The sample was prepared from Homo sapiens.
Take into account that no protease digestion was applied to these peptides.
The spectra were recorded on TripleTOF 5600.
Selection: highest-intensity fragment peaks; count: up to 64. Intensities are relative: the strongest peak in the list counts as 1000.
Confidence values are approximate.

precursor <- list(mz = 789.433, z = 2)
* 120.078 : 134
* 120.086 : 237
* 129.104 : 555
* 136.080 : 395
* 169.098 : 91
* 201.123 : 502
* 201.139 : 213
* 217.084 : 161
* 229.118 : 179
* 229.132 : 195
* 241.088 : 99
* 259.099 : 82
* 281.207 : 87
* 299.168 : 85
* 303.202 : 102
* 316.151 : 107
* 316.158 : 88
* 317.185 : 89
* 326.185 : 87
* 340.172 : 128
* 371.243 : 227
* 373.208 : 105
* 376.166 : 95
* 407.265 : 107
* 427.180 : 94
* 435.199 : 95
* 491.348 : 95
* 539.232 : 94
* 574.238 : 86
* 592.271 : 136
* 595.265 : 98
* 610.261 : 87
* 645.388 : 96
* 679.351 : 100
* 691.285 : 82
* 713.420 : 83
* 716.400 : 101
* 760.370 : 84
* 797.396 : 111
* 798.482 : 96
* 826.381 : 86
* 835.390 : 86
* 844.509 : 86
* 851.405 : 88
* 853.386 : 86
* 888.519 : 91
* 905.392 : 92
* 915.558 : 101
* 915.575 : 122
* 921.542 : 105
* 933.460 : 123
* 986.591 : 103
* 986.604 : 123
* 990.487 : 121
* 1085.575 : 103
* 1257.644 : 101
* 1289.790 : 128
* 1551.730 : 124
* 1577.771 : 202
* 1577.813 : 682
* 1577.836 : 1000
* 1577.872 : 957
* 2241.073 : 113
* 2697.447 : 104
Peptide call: DLSEFAAKAALSAGKV 90%
Modifications: none | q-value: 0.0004 | Organism: Homo sapiens | Observed mass: 1576.851 Da | Residues whose order the peaks leave open: D1-L2, E4-F5, K8-A9, A10-A13, G14-V16
Assigned peaks: 303.202 y3, 645.388 y7, 844.509 y9, 915.558 y10, 986.604 y11, 229.118 b2, 316.151 b3, 592.271 b5, 933.460 b9, 427.180 b4-H2O, 1257.644 b13-H2O, 201.123 a2, 120.078 imm F